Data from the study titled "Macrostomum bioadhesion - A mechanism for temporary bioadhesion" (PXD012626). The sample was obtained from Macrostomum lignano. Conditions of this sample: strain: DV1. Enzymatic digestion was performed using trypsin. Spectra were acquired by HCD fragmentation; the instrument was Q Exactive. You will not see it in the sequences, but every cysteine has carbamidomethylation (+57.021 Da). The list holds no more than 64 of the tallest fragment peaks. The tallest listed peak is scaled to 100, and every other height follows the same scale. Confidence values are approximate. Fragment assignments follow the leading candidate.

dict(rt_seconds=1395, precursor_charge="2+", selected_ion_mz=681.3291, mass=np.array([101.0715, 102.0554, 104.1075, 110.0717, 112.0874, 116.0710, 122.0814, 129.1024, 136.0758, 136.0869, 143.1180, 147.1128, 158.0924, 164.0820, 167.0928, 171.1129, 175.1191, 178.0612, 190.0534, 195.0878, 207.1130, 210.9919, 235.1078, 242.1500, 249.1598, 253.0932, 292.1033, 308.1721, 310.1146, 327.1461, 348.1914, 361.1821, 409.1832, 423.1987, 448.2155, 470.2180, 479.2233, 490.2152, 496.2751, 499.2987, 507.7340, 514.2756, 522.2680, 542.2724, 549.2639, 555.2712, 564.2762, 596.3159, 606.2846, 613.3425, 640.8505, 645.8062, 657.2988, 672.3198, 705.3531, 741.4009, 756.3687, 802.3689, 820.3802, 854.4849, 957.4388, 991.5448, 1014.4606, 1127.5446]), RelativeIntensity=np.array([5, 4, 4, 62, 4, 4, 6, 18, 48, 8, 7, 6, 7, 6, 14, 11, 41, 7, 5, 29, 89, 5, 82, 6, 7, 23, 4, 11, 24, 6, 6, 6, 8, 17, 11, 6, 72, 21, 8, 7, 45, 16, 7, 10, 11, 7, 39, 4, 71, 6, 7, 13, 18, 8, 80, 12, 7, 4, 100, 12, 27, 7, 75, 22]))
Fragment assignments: 102.0554 immonium E; 110.0717 immonium H; 112.0874 immonium R-NH3; 136.0758 immonium Y; 143.1180 LG-CO internal; 158.0924 y1-NH3; 167.0928 GH-CO internal; 171.1129 LG internal; 175.1191 y1; 195.0878 GH internal; 207.1130 a2; 235.1078 b2; 253.0932 HD internal; 308.1721 LGH internal; 310.1146 GHD internal; 348.1914 b3; 361.1821 y3; 409.1832 GHDV internal; 423.1987 LGHD internal; 448.2155 y4; 470.2180 y9-H2O^2; 479.2233 y9^2; 507.7340 y10^2; 514.2756 a5; 542.2724 b5; 549.2639 y5; 555.2712 y11-H2O^2; 564.2762 y11^2; 606.2846 y6; 645.8062 y12^2; 657.2988 b6; 672.3198 prec-H2O^2; 705.3531 y7; 756.3687 b7; 802.3689 y8-H2O; 820.3802 y8; 957.4388 y9; 1014.4606 y10; 1127.5446 y11
Best candidate: AYLGHDVGTSGER
P(correct): 0.99
Other contenders: none found
Modified residues: none; Theoretical neutral mass: 1360.6371 Da; Precursor error: +4.8 ppm; Bond coverage: 11 of 12; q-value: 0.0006; Order not shown by the fragments: G11-E12